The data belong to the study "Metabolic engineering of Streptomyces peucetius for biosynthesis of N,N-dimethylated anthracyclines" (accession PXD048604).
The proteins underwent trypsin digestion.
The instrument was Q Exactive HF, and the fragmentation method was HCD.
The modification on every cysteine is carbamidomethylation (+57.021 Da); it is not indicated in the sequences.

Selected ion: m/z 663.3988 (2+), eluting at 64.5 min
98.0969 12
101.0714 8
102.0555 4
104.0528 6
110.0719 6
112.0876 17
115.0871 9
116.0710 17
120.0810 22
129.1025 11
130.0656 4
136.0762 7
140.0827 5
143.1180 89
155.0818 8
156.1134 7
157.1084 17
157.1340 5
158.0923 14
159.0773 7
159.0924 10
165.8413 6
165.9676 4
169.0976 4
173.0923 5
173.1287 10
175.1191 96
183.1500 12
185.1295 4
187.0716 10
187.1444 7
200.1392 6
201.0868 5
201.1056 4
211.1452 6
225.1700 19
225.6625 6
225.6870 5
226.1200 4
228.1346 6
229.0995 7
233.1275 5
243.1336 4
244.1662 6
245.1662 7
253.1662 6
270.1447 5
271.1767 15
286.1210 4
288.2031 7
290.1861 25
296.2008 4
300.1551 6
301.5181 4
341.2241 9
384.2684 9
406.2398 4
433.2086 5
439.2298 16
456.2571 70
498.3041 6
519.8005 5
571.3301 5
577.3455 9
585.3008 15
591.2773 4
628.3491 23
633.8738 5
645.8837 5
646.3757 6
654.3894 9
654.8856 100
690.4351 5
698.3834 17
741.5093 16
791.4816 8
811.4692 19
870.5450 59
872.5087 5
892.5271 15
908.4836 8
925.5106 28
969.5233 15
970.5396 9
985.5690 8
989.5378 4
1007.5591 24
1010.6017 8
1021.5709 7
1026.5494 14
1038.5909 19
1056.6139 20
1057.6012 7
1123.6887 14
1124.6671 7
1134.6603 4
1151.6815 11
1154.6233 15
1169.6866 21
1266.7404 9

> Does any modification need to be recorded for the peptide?
No, none.

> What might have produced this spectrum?
* RLADELLNLLR (confidence 0.99)

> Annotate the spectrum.
102.0555 is immonium E; 112.0876 is immonium R-NH3; 157.1084 is y1-H2O; 157.1340 is int. LA-CO; 158.0923 is y1-NH3; 159.0773 is int. AD-CO; 175.1191 is y1; 185.1295 is int. LA; 187.0716 is int. AD; 200.1392 is int. LN-CO; 228.1346 is int. LN; 243.1336 is int. EL; 253.1662 is b2-NH3; 271.1767 is y2-NH3; 288.2031 is y2; 300.1551 is int. LAD; 406.2398 is b7²⁺; 439.2298 is b4-NH3; 456.2571 is b4; 498.3041 is y4-NH3; 519.8005 is b9²⁺; 585.3008 is b5; 654.3894 is prec-H2O²⁺; 654.8856 is prec-NH3²⁺; 698.3834 is b6; 811.4692 is b7; 870.5450 is y7; 908.4836 is b8-NH3; 925.5106 is b8; 985.5690 is y8; 1010.6017 is a9; 1021.5709 is b9-NH3; 1038.5909 is b9; 1056.6139 is y9; 1123.6887 is a10; 1134.6603 is b10-NH3; 1151.6815 is b10; 1169.6866 is y10

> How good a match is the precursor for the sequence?
Theory gives m/z 663.3986; the error is then +0.3 ppm.

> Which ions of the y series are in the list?
y1, y2, y7, y8, y9 and y10.

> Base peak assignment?
Ion: prec-NH3²⁺. m/z: 654.8856. Corresponds to the whole peptide after loss of ammonia.

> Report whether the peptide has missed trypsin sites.
Missed sites: 1, after R1.